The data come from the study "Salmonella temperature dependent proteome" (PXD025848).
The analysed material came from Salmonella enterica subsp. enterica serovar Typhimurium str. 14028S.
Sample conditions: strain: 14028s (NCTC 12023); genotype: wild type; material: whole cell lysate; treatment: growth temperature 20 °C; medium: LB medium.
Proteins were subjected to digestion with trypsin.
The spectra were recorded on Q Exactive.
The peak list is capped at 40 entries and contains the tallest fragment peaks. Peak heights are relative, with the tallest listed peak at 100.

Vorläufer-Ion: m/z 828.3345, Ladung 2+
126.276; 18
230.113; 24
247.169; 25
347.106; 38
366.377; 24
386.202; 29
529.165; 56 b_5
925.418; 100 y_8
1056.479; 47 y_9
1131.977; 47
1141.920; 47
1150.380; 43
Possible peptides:
1) [-17.0265]-QAAC[+57.0215]DAMGC[+57.0215]ADTFVR (toss-up)
Neutral mass: 1654.654 Da